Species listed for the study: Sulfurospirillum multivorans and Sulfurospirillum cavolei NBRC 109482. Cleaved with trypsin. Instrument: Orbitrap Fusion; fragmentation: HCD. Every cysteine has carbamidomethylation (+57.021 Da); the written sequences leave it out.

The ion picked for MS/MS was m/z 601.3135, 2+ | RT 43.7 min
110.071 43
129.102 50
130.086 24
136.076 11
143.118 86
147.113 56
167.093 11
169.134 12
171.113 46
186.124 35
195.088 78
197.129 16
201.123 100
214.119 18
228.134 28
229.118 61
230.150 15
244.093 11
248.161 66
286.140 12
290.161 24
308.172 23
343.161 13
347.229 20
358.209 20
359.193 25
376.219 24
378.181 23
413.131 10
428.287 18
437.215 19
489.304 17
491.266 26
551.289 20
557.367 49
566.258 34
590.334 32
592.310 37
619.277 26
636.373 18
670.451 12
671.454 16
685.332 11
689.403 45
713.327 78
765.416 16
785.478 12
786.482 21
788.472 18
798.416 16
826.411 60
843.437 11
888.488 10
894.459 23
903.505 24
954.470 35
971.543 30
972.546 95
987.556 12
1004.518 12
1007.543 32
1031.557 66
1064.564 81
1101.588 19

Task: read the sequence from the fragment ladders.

The precursor at m/z 601.3135, charge 2+, has a neutral mass of 1200.612 Da.

y ions, from the C-terminus, starting at water plus a proton (19.018):
y1 147.113: +128.095 = K
y2 248.161: +101.048 = T
y3 376.219: +128.058 = Q
y4 489.304: +113.085 = L/I
y5 636.373: +147.069 = F
y6 765.416: +129.043 = E
y7 894.459: +129.043 = E
y8 1007.543: +113.084 = L/I
y9 1064.564: +57.021 = G
Remaining mass between the last y ion and MH+: 137.06 = H

Stepping through the b ions from the N-terminus, beginning from a proton (1.007):
b2 195.088: +194.081 = a gap, perhaps G + H
b3 308.172: +113.084 = L/I
b4 437.215: +129.043 = E
b5 566.258: +129.043 = E
b6 713.327: +147.069 = F
b7 826.411: +113.084 = L/I
b8 954.470: +128.059 = Q
Gap between the last b ion and the whole peptide (MH+, less water): 229.14 = a gap, perhaps K + T

The match is HGLEEFLQTK (calculated mass 1200.614 Da). The mass differences alone cannot distinguish L from I.

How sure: 99%
Fragment matches: y1 +K = 147.113, y2 +T = 248.161, y3 +Q = 376.219, y4 +L = 489.304, y5 +F = 636.373, y6 +E = 765.416, y7 +E = 894.459, y8 +L = 1007.543, y9 +G = 1064.564, b2 +HG = 195.088, b3 +L = 308.172, b4 +E = 437.215, b5 +E = 566.258, b6 +F = 713.327, b7 +L = 826.411, b8 +Q = 954.470, y1-H2O = 129.102, y1-NH3 = 130.086, y2-H2O = 230.150, y3-H2O = 358.209, y3-NH3 = 359.193, b3-H2O = 290.161, a2 = 167.093, a6 = 685.332, a7 = 798.416, precursor-H2O^2 = 592.310, immonium H = 110.071
Likely co-fragmented peptide: AVGADVVVLCAK (2+, m/z 601.33): b2 = 171.113, b3 = 228.134, y3 = 378.181, y4 = 491.266, y5 = 590.334, y6 = 689.403, y7 = 788.472, y10 = 1031.557